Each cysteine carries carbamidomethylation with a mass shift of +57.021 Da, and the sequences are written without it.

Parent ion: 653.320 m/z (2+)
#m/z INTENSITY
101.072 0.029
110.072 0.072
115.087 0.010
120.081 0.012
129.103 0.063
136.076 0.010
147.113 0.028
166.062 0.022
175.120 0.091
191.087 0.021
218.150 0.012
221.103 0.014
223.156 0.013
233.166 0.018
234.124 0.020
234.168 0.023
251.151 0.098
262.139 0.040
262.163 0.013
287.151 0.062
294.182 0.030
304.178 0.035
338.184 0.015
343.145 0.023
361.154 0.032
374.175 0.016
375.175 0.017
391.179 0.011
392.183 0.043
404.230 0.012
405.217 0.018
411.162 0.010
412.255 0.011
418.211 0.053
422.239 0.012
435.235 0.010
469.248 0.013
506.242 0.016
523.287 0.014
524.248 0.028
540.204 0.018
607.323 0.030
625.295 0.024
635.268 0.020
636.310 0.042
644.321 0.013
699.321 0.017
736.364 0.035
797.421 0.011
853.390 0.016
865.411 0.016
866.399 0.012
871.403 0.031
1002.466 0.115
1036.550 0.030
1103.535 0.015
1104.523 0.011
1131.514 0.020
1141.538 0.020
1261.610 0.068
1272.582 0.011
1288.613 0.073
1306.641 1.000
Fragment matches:
175.120,y(1)
338.184,y(2)
435.235,y(3)
607.323,y(5)
736.364,y(6)
865.411,y(7)
1002.466,y(8)
304.178,b(2)
699.321,b(5)
871.403,b(7)
1131.514,b(9)
418.211,y(3)-NH3
1141.538,y(9)-NH3
287.151,b(2)-NH3
853.390,b(7)-H2O
1103.535,a(9)
644.321,precursor-H2O²⁺
110.072,Imm-H
120.081,Imm-F
136.076,Imm-Y
Possible sequences:
#1 FRHEEATPYR [very strong]
Modified residues: none
Chemical formula: C58H84N18O17
Bond coverage: 7 of 9
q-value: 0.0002

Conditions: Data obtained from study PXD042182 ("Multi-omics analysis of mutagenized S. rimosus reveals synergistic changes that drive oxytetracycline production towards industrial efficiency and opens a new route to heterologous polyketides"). The sample analysed here came from Streptomyces rimosus subsp. rimosus. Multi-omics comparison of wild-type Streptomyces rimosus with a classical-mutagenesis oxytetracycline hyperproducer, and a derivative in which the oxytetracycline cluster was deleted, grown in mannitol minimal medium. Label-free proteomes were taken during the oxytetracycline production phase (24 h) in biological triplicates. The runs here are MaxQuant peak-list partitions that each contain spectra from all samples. Conditions of this sample: material: cells. The proteins underwent trypsin digestion. Data acquired on Q Exactive HF. The software merged each recognised isotope cluster into one peak at charge 1.